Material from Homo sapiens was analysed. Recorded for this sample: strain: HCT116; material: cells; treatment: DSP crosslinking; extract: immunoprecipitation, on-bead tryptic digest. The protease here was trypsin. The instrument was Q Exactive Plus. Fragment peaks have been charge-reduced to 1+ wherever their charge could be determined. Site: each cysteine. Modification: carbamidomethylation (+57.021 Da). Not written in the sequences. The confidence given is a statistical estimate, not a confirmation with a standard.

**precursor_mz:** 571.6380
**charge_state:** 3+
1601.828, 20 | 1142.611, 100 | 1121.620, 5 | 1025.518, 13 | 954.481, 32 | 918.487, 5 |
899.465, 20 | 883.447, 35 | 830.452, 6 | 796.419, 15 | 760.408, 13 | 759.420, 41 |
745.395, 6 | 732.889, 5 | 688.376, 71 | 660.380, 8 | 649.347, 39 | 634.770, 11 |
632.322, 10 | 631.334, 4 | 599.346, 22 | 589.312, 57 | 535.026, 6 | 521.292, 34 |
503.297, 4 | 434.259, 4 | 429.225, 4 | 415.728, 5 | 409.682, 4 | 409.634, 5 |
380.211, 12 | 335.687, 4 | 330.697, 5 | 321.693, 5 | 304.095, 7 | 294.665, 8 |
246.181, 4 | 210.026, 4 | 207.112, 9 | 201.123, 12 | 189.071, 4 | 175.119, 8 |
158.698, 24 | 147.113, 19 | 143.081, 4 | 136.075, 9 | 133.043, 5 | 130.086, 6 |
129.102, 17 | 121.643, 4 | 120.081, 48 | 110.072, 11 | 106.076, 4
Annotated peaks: 120.08 is immonium F | 129.10 is y1-H2O+ | 130.09 is y1-NH3+ | 143.08 is int(AA) | 147.11 is y1+ | 201.12 is int(TV) | 246.18 is y2+ | 335.69 is b6-H2O++ | 380.21 is b7++ | 415.73 is b8++ | 434.26 is y4+ | 521.29 is y5+ | 589.31 is b5+ | 631.33 is y6-H2O+ | 632.32 is y6-NH3+ | 649.35 is y6+ | 660.38 is a6+ | 688.38 is b6+ | 759.42 is b7+ | 796.42 is y7+ | 830.45 is b8+ | 883.45 is y8+ | 899.47 is b9-H2O+ | 954.48 is y9+ | 1025.52 is y10+
Interpretation: SRPFTVAASFQSTSVK
Confidence: 99%
Theoretical neutral mass: 1711.8893 Da; Protein: LIM domain and actin-binding protein 1 (LIMA1, Q9UHB6); Species: Homo sapiens; Order not shown by the fragments: S1-T5, T13-S14